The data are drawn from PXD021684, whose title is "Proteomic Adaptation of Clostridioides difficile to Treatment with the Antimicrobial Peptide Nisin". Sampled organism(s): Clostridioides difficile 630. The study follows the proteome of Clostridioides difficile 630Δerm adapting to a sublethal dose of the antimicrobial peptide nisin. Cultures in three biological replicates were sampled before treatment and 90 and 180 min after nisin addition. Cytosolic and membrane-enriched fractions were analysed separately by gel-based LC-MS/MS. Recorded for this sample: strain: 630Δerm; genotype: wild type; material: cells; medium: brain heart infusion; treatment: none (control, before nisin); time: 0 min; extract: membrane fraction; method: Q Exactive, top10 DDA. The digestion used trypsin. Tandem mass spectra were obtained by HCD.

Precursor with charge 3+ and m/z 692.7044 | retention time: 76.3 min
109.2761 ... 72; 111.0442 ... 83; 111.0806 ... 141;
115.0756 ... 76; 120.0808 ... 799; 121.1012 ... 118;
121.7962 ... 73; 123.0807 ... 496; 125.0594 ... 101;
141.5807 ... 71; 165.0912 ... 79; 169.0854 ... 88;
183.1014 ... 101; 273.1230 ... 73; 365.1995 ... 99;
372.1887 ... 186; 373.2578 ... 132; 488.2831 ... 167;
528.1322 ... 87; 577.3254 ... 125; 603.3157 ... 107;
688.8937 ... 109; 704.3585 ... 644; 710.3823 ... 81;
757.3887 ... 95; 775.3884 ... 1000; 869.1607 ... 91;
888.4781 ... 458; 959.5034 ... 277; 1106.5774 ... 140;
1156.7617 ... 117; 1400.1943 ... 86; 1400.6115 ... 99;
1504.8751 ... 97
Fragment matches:
373.2578  y3 +VVR
488.2831  y4 +D
603.3157  y5 +D
704.3585  y6 +T
775.3884  y7 +A
888.4781  y8 +L
959.5034  y9 +A
1106.5774  y10 +F
372.1887  b4
757.3887  y7-H2O
710.3823  b8-H2O
120.0808  F immonium
Proposed sequence: VSNAIGSVIEFALATDDVVR
Assignment confidence: probable, 90%
Next best: -
Mods: none; Molecular formula: C91H150N24O31; Explained intensity: 62%; Protein match: Proline--tRNA ligase 1 (proS1, Q18CD2); Location: 304-323; Measured neutral mass: 2075.091 Da